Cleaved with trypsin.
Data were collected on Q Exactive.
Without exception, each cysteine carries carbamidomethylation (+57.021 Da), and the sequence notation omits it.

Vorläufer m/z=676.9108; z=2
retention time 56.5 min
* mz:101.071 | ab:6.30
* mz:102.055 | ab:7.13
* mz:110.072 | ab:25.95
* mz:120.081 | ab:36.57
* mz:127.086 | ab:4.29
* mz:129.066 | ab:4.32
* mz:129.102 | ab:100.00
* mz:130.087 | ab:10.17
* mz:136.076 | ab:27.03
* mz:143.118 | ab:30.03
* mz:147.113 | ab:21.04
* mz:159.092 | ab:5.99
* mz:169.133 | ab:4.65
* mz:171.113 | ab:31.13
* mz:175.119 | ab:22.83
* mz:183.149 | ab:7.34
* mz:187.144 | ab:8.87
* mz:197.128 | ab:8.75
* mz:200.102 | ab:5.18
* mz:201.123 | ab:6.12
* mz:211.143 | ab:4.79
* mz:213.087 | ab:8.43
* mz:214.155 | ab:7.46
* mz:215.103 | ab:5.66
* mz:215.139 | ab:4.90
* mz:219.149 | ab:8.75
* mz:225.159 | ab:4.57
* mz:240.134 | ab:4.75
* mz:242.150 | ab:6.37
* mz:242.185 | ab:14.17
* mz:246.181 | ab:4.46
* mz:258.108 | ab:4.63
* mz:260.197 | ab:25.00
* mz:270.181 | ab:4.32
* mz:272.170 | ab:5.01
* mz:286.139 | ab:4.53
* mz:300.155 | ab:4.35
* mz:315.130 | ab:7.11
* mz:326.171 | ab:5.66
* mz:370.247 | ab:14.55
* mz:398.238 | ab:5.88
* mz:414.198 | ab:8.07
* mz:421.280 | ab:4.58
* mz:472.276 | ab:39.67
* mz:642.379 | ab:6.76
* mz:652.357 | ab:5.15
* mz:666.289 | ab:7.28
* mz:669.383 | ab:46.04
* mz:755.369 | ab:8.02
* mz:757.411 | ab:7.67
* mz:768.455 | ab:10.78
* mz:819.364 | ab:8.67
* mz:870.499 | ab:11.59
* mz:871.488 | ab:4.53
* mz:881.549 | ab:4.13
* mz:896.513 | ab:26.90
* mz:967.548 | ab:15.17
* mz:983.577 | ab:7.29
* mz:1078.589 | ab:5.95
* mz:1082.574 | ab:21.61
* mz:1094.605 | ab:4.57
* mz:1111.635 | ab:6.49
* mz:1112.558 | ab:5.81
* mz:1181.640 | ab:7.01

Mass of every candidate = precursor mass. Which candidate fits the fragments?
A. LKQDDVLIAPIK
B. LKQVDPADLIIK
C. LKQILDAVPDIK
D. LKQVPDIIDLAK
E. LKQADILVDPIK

It's C: LKQILDAVPDIK.

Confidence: confident
Assigned peaks: 147.113 is y1, 260.197 is y2, 472.276 is y4, 642.379 is y6, 757.411 is y7, 870.499 is y8, 983.577 is y9, 1111.635 is y10, 242.185 is b2, 370.247 is b3, 881.549 is b8, 129.102 is y1-H2O, 130.087 is y1-NH3, 1094.605 is y10-NH3, 225.159 is b2-NH3, 286.139 is DAV internal, 300.155 is LDA internal, 326.171 is PDI internal, 101.071 is imm. Q